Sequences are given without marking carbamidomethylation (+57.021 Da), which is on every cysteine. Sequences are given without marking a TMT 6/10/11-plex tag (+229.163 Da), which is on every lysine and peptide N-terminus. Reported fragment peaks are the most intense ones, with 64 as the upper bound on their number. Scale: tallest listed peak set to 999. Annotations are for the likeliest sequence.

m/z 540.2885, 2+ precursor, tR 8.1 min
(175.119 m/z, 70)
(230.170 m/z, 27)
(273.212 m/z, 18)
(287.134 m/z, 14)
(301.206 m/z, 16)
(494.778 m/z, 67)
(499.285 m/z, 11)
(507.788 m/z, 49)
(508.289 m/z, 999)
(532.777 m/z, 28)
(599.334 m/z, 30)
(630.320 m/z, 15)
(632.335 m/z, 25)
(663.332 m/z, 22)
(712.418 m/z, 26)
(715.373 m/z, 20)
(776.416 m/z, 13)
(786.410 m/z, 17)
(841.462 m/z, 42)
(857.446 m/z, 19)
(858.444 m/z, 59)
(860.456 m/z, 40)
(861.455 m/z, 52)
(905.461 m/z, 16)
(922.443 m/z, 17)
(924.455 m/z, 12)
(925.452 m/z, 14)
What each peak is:
* 175.119 = y1 +R
* 632.335 = y6
* 301.206 = b1 +A
* 663.332 = b5
* 776.416 = b6 +I
* 905.461 = b7 +E
* 287.134 = y2-17
* 715.373 = y7-64
* 599.334 = b5-64
* 712.418 = b6-64
* 841.462 = b7-64
* 273.212 = a1
* 508.289 = precursor-64^2+
* 230.170 = tag ion
Potential peptides:
1. AM[Oxidation]AGSIER - 90%
Molecular formula: C41[13C]4H79N12[15N]O15S
Calculated mass: 1078.5644 Da
Bond coverage: 5 of 7
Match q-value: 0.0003
Precursor neutral mass: 1078.562 Da
Stretches of unproven order: A3-S5

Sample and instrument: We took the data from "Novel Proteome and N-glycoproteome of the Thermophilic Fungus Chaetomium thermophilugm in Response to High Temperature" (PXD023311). Sample source (organism): Thermochaetoides thermophila. Conditions of this sample: strain: CGMCC 3.17990; material: mycelium; medium: CCM medium; time: 3 days growth; temperature: 30, 50 and 55 °C mixed in one TMT set; fraction: 17. The digestion used trypsin. Fragmentation by HCD; spectra measured on Q Exactive Plus.